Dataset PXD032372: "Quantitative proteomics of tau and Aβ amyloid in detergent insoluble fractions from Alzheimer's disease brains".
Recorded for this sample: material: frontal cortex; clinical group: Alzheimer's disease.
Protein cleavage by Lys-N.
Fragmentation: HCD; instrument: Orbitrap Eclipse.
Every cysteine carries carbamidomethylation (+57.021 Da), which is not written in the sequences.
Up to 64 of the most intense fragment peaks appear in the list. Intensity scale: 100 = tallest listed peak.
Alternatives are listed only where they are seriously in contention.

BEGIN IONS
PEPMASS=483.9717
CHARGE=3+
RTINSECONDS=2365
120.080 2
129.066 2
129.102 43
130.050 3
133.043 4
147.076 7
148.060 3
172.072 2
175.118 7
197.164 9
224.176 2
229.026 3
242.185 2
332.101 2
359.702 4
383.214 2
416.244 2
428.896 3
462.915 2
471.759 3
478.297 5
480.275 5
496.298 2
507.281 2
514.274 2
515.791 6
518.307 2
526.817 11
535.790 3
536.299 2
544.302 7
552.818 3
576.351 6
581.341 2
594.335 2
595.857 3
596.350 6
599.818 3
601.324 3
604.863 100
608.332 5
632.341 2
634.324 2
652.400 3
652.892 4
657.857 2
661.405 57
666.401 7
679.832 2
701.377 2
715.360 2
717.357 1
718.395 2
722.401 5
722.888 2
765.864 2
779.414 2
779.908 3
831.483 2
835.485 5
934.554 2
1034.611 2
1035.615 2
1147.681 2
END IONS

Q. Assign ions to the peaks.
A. 175.118 y1+, 224.176 b2-H2O+, 242.185 b2+, 383.214 y3+, 478.297 p-NH3+++, 496.298 y4+, 518.307 y9-NH3++, 526.817 y9++, 576.351 y10++, 595.857 y11-H2O++, 596.350 y11-NH3++, 604.863 y11++, 652.400 y5+, 652.892 y12-NH3++, 661.405 y12++, 722.401 y6-NH3+, 835.485 y7-NH3+, 934.554 y8-NH3+, 1034.611 y9-H2O+, 1035.615 y9-H2O+ 13C

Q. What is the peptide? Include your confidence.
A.
  KIGVTVLSRIHAR [almost certain, 99%]